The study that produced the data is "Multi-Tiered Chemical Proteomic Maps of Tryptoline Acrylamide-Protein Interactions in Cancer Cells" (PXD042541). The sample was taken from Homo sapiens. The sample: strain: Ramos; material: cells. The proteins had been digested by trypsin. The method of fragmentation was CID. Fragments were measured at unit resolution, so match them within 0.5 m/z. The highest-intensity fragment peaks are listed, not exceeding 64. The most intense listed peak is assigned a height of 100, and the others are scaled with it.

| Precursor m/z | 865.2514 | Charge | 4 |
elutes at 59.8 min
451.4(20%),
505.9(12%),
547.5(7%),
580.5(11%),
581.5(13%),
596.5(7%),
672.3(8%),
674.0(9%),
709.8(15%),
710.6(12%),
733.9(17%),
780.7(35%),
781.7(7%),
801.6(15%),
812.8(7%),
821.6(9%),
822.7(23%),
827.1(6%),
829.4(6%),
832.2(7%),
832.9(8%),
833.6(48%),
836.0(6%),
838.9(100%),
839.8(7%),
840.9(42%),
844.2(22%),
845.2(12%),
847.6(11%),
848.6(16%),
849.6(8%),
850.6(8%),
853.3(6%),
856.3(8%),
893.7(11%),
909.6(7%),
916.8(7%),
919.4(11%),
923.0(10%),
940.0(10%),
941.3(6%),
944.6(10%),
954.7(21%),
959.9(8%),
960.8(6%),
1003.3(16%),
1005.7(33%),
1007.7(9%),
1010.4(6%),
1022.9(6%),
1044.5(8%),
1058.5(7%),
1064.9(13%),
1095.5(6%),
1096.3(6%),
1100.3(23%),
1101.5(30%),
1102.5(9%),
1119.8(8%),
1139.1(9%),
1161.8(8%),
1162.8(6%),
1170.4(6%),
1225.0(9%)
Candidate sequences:
1) [+304.2071]-TK[+304.2071]GDSIQNEK[+304.2071]NPNPIESLEK[+304.2071] (prob. 99%)
Mods: a TMTpro tag on the N-terminus, a TMTpro tag on K2, a TMTpro tag on K10 and a TMTpro tag on K20 | Calculated monoisotopic mass: 3456.9570 Da | Precursor error: +5.6 ppm | Share of listed intensity explained: 36% | Backbone bonds with an ion: 11 of 19 | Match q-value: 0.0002 | Protein match: Breast cancer type 1 susceptibility protein (BRCA1, P38398) | Stretches of unproven order: T1-K2, G3-D4, S5-K10, P12-N13
Peak labels: {"451.4": "y(1)+", "505.9": "b(4)++", "580.5": "y(2)+", "780.7": "y(4)+", "781.7": "y(4)+ isotope", "821.6": "b(2)-NH3+", "838.9": "b(2)+", "839.8": "b(2)+ isotope", "893.7": "b(16)+++", "909.6": "y(5)+", "923.0": "b(17)+++", "1005.7": "y(6)-NH3+", "1007.7": "b(10)++", "1022.9": "y(6)+", "1064.9": "b(11)++", "1119.8": "y(7)+", "1170.4": "b(13)++", "1225.0": "y(16)++"}